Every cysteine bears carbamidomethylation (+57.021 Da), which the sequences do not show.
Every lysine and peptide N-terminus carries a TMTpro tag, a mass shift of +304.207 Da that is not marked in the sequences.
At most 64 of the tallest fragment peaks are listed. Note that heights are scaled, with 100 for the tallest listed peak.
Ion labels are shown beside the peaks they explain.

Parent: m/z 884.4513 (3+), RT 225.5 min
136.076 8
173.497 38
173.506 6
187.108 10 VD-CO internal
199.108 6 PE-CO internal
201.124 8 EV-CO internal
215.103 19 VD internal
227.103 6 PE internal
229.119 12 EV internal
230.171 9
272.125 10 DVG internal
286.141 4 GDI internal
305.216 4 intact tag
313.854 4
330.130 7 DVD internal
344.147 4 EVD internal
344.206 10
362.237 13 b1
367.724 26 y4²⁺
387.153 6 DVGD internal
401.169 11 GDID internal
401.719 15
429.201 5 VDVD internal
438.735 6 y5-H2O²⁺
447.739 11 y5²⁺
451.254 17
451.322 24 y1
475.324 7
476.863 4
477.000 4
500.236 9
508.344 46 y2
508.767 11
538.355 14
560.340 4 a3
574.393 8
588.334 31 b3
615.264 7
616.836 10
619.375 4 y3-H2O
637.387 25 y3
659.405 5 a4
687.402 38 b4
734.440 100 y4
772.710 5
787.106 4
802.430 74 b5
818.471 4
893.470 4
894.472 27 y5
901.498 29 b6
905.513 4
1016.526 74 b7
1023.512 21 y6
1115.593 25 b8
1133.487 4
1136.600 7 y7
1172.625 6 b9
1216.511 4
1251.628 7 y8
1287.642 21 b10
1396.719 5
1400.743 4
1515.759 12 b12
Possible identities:
1. GPEVDVDVGDIDIECPEGK - secure, 99%
Modifications: only the fixed ones
Precursor error: +1.0 ppm
Share of listed intensity explained: 77%
Species: Mus musculus
Observed mass: 2650.332 Da
Stretches of unproven order: P2-E3

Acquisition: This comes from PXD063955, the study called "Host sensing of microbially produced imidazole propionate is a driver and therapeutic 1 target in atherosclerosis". Organism(s): Mus musculus. The proteins underwent trypsin digestion. Data were collected with HCD fragmentation on Orbitrap Fusion.